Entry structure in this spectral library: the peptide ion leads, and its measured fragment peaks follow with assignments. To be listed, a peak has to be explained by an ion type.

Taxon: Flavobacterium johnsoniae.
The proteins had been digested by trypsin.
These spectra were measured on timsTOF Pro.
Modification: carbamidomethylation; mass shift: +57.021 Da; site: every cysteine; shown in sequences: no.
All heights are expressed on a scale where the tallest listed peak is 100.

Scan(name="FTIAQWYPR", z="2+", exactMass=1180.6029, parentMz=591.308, m_z=[221.132, 344.199, 433.243, 435.236, 621.315, 749.367, 820.411, 933.505], intensity=[16, 24, 16, 17, 77, 92, 100, 48], ann=["a2", "b3-H2O", "b4", "y3", "y4", "y5", "y6", "y7"])
Reliability: almost certain

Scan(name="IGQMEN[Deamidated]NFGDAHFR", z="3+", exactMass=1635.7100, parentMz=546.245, m_z=[299.175, 322.187, 425.206, 459.247, 530.285, 595.757, 645.311, 702.335, 725.298, 733.814, 762.322, 788.321, 849.405, 963.446, 975.382, 1061.449, 1078.470, 1207.521, 1321.537, 1338.558, 1448.585, 1506.620], intensity=[8, 15, 6, 8, 29, 6, 23, 100, 9, 7, 29, 6, 38, 22, 7, 8, 50, 41, 23, 52, 22, 34], ann=["b3", "y2", "y7^2", "y3", "y4", "y10-NH3^2", "y5", "y6", "y12-NH3^2", "y12^2", "y13^2", "b7", "y7", "y8", "b9-NH3", "y9-NH3", "y9", "y10", "y11-NH3", "y11", "y12-H2O", "y13-NH3"])
Reliability: highly likely
Other possibilities: IGQMENN[Deamidated]FGDAHFR (less likely)